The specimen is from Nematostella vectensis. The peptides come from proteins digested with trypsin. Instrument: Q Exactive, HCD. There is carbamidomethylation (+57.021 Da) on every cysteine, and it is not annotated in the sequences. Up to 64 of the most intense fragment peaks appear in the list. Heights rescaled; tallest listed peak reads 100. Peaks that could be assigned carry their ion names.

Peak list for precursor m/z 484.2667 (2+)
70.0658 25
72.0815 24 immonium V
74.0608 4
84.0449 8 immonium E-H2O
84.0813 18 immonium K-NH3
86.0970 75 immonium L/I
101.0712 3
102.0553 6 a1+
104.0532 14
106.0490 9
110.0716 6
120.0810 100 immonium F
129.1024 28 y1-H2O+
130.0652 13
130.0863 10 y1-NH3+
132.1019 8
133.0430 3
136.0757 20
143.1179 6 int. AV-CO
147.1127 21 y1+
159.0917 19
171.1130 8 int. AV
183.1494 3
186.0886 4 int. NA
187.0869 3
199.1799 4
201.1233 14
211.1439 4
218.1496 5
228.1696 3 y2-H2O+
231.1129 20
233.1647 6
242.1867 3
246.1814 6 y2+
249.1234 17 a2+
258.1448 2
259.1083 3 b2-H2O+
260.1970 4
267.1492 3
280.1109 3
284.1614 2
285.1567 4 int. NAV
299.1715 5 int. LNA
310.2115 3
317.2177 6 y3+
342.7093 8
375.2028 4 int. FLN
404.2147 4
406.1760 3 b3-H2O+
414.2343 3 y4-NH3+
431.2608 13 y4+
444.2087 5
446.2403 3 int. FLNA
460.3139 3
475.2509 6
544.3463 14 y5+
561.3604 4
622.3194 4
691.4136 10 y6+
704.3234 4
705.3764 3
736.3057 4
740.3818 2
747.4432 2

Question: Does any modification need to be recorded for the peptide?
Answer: None.

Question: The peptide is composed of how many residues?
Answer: Length: 8 residues.

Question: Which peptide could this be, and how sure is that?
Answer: EFFLNAVK
Chance of being right: 0.99
Also possible: none found

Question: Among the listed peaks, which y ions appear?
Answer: y1, y2, y3, y4, y5 and y6.

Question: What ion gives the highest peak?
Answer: m/z 120.0810 corresponds to immonium F, i.e. the immonium ion of phenylalanine.

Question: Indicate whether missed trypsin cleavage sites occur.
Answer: No missed cleavages.

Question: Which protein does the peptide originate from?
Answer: Carboxylic ester hydrolase (NEMVEDRAFT_v1g31599, A7RN07), residues 328 to 335.